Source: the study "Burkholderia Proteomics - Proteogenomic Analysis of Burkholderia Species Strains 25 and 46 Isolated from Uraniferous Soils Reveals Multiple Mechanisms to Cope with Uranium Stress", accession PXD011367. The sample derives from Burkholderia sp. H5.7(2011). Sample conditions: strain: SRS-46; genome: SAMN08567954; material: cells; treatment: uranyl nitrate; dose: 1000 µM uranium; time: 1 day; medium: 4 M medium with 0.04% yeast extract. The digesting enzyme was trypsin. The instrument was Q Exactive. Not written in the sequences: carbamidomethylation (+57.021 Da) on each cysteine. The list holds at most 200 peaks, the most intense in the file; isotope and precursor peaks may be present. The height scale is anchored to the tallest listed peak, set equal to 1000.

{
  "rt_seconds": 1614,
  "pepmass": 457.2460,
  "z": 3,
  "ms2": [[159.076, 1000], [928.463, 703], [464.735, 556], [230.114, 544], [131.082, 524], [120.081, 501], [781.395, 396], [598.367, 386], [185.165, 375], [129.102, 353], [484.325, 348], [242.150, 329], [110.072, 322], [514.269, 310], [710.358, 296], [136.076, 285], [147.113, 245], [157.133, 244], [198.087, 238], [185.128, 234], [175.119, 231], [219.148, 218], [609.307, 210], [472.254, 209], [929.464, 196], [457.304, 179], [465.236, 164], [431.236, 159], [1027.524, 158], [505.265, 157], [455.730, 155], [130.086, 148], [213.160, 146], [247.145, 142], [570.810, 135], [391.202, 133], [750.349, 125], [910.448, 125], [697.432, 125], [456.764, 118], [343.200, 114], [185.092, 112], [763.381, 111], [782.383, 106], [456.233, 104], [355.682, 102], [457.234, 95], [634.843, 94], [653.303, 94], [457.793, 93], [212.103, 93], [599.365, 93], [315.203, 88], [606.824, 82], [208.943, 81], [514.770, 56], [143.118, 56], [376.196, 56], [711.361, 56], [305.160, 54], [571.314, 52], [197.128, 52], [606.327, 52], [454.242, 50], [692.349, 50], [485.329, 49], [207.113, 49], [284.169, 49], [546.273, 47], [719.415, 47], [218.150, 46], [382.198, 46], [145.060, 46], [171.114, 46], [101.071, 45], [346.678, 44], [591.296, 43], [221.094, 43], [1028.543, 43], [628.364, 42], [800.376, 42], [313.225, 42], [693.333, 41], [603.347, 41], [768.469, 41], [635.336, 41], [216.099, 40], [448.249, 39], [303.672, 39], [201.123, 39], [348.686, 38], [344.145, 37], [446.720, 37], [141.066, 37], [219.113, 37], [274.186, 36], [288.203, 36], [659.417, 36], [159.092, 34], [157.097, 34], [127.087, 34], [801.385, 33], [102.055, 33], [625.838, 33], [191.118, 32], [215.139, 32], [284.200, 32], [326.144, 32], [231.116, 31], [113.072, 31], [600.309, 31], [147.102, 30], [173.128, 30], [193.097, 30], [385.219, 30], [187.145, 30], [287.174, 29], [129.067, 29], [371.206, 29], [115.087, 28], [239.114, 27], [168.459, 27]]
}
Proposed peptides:
#1 TGALVFATHSTHK (0.99)
Calculated mass: 1368.7150 Da
Error: +0.9 ppm
Matched intensity: 68%
Bond coverage: 12 of 12
Identified fragments:
- int GA-CO, 101.07
- imm. H, 110.07
- imm. F, 120.08
- int GA, 129.07
- y1-H2O, 129.10
- y1-NH3, 130.09
- a2, 131.08
- b2-H2O, 141.07
- y1, 147.11
- int AL-CO, 157.13
- b2, 159.08
- int AL, 185.13
- int LV-CO, 185.17
- int FA-CO, 191.12
- b3-H2O, 212.10
- int LV, 213.16
- int FA, 219.11
- int VF-CO, 219.15
- b3, 230.11
- b3 iso1, 231.12
- int TH, 239.11
- int GAL, 242.15
- int VF, 247.15
- y2, 284.17
- y5++, 305.16
- a4, 315.20
- int THS, 326.14
- b4, 343.20
- y6-H2O++, 346.68
- y6++, 355.68
- y7-H2O++, 382.20
- y3, 385.22
- y7++, 391.20
- y4-H2O, 454.24
- y8++, 464.74
- y8++ iso1, 465.24
- y4, 472.25
- y9-H2O++, 505.27
- y9++, 514.27
- y9++ iso1, 514.77
- y10++, 570.81
- y10++ iso1, 571.31
- y5-H2O, 591.30
- y11++, 606.33
- y5, 609.31
- y12-H2O++, 625.84
- y12++, 634.84
- y6-H2O, 692.35
- y6-NH3, 693.33
- y6, 710.36
- y6 iso1, 711.36
- y7-H2O, 763.38
- y7, 781.40
- y8-H2O, 910.45
- y8, 928.46
- y8 iso1, 929.46
- y9, 1027.52
Looks chimeric with: GSAVNPVLR, 2+, precursor 456.77. Ions: b2 145.06, y1 175.12, b3 216.10, y2 288.20, y4 484.33, y5 598.37, y6 697.43, y7 768.47